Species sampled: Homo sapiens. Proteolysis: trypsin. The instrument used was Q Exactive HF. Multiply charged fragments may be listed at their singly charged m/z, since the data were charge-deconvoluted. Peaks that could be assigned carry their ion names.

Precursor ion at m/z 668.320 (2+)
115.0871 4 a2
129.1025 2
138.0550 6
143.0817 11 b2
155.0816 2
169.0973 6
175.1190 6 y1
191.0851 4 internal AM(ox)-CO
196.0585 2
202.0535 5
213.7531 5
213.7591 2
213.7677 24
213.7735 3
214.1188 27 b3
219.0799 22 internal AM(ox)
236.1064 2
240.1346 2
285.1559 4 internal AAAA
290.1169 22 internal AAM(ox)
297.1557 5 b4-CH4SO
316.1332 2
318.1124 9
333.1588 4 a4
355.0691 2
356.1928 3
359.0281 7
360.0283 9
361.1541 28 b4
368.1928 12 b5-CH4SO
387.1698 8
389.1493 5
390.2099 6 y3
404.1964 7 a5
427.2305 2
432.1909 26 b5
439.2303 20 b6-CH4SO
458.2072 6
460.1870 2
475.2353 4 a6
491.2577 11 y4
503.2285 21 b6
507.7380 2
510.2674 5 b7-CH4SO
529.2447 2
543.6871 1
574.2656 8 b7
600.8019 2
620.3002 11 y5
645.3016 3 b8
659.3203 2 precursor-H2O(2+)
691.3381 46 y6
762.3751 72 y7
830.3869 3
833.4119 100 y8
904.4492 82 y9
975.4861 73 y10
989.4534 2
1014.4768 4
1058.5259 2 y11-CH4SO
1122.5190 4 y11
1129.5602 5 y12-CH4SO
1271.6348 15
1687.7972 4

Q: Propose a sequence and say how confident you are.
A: AAAM(ox)AAAAAETSQR
Confidence: 99%
Runners-up: n/a

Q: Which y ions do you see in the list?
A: y1, y3, y4, y5, y6, y7, y8, y9, y10 and y11.

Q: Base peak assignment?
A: Peak at m/z 833.4119, assigned y8: the last 8 residues (AAAETSQR), charge 1+.

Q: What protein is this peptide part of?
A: NEDD4 family-interacting protein 2 (NDFIP2, Q9NV92), residues 194 to 207.

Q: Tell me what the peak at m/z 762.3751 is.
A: Assignment for m/z 762.3751: y7, i.e. the last 7 residues (AAETSQR), charge 1+.